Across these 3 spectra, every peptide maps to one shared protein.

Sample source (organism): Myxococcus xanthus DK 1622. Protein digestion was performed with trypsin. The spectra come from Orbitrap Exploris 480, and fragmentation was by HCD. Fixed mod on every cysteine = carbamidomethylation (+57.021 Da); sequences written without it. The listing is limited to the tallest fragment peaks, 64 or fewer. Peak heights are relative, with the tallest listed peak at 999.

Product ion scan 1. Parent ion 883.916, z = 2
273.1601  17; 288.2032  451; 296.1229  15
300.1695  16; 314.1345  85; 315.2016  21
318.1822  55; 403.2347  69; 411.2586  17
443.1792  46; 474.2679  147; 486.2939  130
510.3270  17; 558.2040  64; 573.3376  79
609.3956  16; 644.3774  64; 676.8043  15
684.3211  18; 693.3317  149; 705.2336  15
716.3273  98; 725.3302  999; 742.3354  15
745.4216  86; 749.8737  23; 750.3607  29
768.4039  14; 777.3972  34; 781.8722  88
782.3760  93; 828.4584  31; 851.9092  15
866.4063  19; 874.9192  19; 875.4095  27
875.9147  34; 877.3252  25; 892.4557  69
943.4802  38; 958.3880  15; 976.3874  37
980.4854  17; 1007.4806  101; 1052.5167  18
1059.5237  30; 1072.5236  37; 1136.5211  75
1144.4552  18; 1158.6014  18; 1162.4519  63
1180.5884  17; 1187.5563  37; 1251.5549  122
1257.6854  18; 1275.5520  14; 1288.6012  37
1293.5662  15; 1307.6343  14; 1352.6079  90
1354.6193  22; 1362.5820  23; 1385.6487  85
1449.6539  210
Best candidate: FGLPTDEDM[Oxidation]TAVADLR
Posterior probability: 99%
Competing matches: none
Matched peaks: 288.2032: y2 | 403.2347: y3 | 474.2679: y4 | 573.3376: y5 | 644.3774: y6 | 745.4216: y7 | 892.4557: y8 | 1007.4806: y9 | 1136.5211: y10 | 1251.5549: y11 | 1352.6079: y12 | 676.8043: y12(2+) | 1449.6539: y13 | 725.3302: y13(2+) | 781.8722: y14(2+) | 318.1822: b3 | 1293.5662: b12 | 828.4584: y8-64 | 943.4802: y9-64 | 1072.5236: y10-64 | 1187.5563: y11-64 | 1288.6012: y12-64 | 1385.6487: y13-64 | 693.3317: y13-64(2+) | 716.3273: y13-18(2+) | 749.8737: y14-64(2+) | 300.1695: b3-18 | 742.3354: b7-18 | 1275.5520: b12-18 | 874.9192: parent-18(2+) | 875.4095: parent-17(2+) | 296.1229: internal PTD-18 | 314.1345: internal PTD | 443.1792: internal PTDE | 558.2040: internal PTDED | 782.3760: y14(2+)+i | 875.9147: parent-17(2+)+i

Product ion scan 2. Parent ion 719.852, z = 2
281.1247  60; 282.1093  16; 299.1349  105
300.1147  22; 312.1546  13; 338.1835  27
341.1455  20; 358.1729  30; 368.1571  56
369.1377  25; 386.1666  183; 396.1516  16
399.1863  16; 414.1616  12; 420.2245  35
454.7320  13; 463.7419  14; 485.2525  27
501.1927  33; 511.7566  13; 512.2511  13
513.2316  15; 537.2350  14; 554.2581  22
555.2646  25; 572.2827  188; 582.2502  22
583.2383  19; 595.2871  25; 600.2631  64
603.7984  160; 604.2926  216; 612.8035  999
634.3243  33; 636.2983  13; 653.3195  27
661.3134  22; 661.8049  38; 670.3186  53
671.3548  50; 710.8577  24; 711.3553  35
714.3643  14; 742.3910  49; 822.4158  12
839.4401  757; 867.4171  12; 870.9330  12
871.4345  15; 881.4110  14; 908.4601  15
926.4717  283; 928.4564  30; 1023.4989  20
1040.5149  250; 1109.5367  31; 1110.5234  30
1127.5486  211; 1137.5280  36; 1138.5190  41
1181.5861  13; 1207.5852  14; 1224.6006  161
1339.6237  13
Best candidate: VDPSNSPAVSFYR
Posterior probability: 99%
Competing matches: none
Matched peaks: 338.1835: y2 | 485.2525: y3 | 572.2827: y4 | 671.3548: y5 | 742.3910: y6 | 839.4401: y7 | 420.2245: y7(2+) | 926.4717: y8 | 463.7419: y8(2+) | 1040.5149: y9 | 1127.5486: y10 | 1224.6006: y11 | 612.8035: y11(2+) | 1339.6237: y12 | 670.3186: y12(2+) | 312.1546: b3 | 399.1863: b4 | 513.2316: b5 | 600.2631: b6 | 867.4171: b9 | 822.4158: y7-17 | 908.4601: y8-18 | 454.7320: y8-18(2+) | 1023.4989: y9-17 | 511.7566: y9-18(2+) | 512.2511: y9-17(2+) | 1109.5367: y10-18 | 1110.5234: y10-17 | 1207.5852: y11-17 | 603.7984: y11-18(2+) | 604.2926: y11-17(2+) | 661.3134: y12-18(2+) | 661.8049: y12-17(2+) | 582.2502: b6-18 | 583.2383: b6-17 | 281.1247: internal PSN-18 | 299.1349: internal PSN | 386.1666: internal PSNS | 414.1616: internal DPSN | 554.2581: internal PSNSPA

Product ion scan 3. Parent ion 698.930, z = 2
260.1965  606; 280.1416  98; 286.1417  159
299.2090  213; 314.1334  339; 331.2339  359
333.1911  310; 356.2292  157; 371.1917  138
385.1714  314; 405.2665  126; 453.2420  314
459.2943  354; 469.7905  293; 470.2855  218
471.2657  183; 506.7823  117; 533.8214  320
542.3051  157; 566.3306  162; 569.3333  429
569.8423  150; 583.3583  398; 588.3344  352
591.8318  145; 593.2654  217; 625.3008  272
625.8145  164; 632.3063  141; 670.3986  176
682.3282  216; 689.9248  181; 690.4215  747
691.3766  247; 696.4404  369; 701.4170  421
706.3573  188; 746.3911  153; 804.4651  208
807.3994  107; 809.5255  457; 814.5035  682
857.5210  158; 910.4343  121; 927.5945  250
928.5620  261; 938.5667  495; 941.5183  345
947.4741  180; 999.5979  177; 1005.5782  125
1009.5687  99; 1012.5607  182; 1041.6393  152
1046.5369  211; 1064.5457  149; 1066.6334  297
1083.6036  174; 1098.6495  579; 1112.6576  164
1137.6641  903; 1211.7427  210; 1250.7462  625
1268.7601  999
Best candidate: KGLGNILLEQALK
Posterior probability: 99%
Competing matches: none
Matched peaks: 260.1965: y2 | 331.2339: y3 | 459.2943: y4 | 588.3344: y5 | 701.4170: y6 | 814.5035: y7 | 927.5945: y8 | 1041.6393: y9 | 1098.6495: y10 | 1211.7427: y11 | 1268.7601: y12 | 299.2090: b3 | 356.2292: b4 | 583.3583: b6 | 696.4404: b7 | 809.5255: b8 | 405.2665: b8(2+) | 938.5667: b9 | 469.7905: b9(2+) | 1066.6334: b10 | 533.8214: b10(2+) | 1137.6641: b11 | 569.3333: b11(2+) | 1250.7462: b12 | 453.2420: b5-17 | 566.3306: b6-17 | 689.9248: parent-18(2+) | 690.4215: parent-17(2+) | 371.1917: internal LEQ

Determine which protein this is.
Acetyltransferase, GNAT family (MXAN_6704, Q1CXQ2).

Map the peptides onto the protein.
FGLPTDEDMTAVADLR (33-48), KGLGNILLEQALK (114-126), VDPSNSPAVSFYR (140-152).

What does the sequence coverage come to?
24% coverage, from 42 of 178 residues.